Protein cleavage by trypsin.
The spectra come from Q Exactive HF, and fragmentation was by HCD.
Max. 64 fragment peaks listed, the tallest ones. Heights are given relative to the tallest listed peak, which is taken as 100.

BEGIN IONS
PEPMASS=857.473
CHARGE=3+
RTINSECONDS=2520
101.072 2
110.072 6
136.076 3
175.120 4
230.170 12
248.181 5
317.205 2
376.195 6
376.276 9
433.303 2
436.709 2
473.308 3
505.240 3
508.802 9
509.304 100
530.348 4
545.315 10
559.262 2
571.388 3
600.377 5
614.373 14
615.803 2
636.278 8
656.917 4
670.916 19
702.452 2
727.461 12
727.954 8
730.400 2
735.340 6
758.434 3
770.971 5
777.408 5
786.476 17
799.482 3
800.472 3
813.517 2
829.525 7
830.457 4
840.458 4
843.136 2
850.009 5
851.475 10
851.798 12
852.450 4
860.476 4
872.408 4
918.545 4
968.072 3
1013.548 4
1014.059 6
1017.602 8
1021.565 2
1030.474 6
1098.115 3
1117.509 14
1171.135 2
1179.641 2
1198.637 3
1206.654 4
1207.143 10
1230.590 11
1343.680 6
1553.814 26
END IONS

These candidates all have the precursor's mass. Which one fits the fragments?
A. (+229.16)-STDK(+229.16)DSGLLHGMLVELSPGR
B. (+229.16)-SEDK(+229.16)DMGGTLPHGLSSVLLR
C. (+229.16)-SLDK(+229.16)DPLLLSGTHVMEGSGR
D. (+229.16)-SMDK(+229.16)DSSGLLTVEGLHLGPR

C = (+229.16)-SLDK(+229.16)DPLLLSGTHVMEGSGR.

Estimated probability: 0.99
Matched peaks: b(5)(2+) (509.304), y(15) (1553.814), b(8)(2+) (670.916), b(7)(2+) (614.373), y(11) (1117.509), tag ion (230.170), prec-17(3+) (851.798), b(9)(2+) (727.461), y(12) (1230.590), prec-18(3+) (851.475), b(3) (545.315), b(5) (1017.602), y(6) (636.278), y(10) (1030.474), H immonium (110.072), y(17)(2+)+i (1014.059), y(13) (1343.680), y(4) (376.195), y(7) (735.340), b(10)(2+) (770.971), y(15)(2+) (777.408), b(12)(2+) (850.009), b(13)(2+) (918.545), y(17)(2+) (1013.548), y(8) (872.408), y(1) (175.120), b(16)(2+) (1098.115), b(11)(2+) (799.482), b(19)(2+) (1198.637), y(5) (505.240), b(14)(2+) (968.072), b(1) (317.205), y(11)(2+) (559.262), y(12)(2+) (615.803), y(8)(2+) (436.709)